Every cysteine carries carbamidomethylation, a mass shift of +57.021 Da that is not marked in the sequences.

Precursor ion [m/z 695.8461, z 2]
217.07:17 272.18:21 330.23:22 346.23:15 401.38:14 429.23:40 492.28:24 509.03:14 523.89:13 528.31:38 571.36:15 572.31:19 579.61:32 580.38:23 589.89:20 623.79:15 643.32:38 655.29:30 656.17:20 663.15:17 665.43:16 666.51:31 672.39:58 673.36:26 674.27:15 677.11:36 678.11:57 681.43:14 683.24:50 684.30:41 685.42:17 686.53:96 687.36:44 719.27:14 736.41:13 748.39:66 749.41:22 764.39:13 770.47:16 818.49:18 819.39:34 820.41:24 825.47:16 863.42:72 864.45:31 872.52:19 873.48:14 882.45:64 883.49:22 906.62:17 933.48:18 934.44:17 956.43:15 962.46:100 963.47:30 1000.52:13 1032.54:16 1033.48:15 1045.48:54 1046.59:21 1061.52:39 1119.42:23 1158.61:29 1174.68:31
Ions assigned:
272.18 → y2 +PR
492.28 → y4 +GY
655.29 → y5 +Y
825.47 → y7 +GI
882.45 → y8 +G
1045.48 → y9 +Y
1158.61 → y10 +L
346.23 → b3 +TML
509.03 → b4 +Y
736.41 → b7 +GGI
956.43 → b9 +YG
1119.42 → b10 +Y
686.53 → prec-H2O^2+
883.49 → y8 isotope
1046.59 → y9 isotope
Proposed peptides:
- TMLYGGIYGYPR (confident, 99%)
PTMs: none | Calculated monoisotopic mass: 1389.6751 Da | Precursor mass error: +1.8 ppm | Species: Ceratopteris richardii | Neutral mass: 1389.678 Da

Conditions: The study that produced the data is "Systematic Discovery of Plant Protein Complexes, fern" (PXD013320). Sample organism: Ceratopteris richardii. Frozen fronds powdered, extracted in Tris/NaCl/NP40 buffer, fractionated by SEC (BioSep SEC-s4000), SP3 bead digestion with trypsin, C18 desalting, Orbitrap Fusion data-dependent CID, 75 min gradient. Experimental condition: run type: fraction series; material: frond extract; extract: native extract, size exclusion chromatography. The peptides result from digestion with trypsin. Acquisition instrument: Orbitrap Fusion. MS2 resolution: low (0.5 m/z tolerance).